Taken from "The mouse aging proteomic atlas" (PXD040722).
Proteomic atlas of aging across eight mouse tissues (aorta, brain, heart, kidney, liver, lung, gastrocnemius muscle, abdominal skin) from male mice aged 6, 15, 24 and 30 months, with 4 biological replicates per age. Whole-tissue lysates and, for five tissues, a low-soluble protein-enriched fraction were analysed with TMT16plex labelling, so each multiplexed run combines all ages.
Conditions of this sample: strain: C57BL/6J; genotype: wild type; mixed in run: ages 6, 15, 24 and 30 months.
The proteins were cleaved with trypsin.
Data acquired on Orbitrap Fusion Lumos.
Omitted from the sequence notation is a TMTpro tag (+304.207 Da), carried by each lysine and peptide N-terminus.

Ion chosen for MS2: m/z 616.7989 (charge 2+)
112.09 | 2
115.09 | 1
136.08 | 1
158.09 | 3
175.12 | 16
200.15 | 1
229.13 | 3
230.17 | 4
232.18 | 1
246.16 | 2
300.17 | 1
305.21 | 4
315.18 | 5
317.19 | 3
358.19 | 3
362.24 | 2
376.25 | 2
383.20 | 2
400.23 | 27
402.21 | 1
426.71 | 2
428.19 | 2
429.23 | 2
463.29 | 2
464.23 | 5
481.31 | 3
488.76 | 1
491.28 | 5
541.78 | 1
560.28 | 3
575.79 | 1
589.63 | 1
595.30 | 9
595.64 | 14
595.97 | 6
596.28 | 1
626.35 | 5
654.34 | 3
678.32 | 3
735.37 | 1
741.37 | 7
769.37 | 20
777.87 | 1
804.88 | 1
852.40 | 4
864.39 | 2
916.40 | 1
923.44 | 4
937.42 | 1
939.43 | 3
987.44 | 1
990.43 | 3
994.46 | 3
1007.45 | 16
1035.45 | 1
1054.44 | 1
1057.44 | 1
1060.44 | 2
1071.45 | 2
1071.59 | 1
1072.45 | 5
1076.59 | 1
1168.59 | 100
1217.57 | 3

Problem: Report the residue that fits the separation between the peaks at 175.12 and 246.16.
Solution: The residue mass of alanine (A) is 71.04, which matches the gap of 71.04.

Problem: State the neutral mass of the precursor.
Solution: The m/z less the proton mass (1.00728), all multiplied by 2, is 1231.583 Da.

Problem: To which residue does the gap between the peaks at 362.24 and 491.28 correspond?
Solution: Gap 129.04: glutamate (E), residue mass 129.04.

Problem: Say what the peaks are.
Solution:
* 175.12 = y1 +R
* 246.16 = y2 +A
* 317.19 = y3 +A
* 464.23 = y4 +M[Oxidation]
* 362.24 = b1 +G
* 491.28 = b2 +E
* 654.34 = b3 +Y
* 769.37 = b4 +D
* 916.40 = b5 +M[Oxidation]
* 987.44 = b6 +A
* 158.09 = y1-NH3
* 229.13 = y2-NH3
* 300.17 = y3-NH3
* 400.23 = y4-CH4SO
* 678.32 = y6-CH4SO
* 852.40 = b5-CH4SO
* 923.44 = b6-CH4SO
* 463.29 = a2
* 626.35 = a3
* 741.37 = a4
* 112.09 = Imm-R-NH3
* 136.08 = Imm-Y
* 305.21 = intact tag

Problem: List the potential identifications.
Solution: GEYDM[Oxidation]AAR (99%)